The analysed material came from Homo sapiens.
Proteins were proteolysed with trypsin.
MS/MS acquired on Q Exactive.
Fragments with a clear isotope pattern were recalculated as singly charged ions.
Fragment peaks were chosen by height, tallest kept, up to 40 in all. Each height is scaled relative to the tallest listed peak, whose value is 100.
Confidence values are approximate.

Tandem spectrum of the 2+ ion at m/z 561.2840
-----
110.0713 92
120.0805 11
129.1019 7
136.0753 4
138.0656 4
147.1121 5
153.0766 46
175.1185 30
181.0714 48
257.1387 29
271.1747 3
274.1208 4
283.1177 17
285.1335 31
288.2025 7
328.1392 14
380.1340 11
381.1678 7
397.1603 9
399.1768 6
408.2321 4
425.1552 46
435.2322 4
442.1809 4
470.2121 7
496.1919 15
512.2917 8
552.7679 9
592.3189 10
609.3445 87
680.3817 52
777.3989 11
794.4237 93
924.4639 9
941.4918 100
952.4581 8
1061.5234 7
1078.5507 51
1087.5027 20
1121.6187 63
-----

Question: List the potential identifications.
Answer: (+43.01)-HFNAPSHIR
Reliability: highly likely

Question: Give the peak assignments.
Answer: 941.4918 is y(8) | 794.4237 is y(7) | 110.0713 is immonium H | 609.3445 is y(5) | 680.3817 is y(6) | 181.0714 is b(1) | 153.0766 is a(1) | 425.1552 is b(3)-NH3 | 175.1185 is y(1) | 496.1919 is b(4)-NH3 | 328.1392 is b(2) | 777.3989 is y(7)-NH3 | 120.0805 is immonium F | 592.3189 is y(5)-NH3 | 552.7679 is prec-NH3^2+ | 924.4639 is y(8)-NH3 | 512.2917 is y(4) | 288.2025 is y(2) | 435.2322 is int(PSHI) | 408.2321 is y(3)-NH3 | 442.1809 is b(3) | 271.1747 is y(2)-NH3

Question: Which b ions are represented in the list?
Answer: b1, b2 and b3.

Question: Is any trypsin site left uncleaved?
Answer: Count: 0.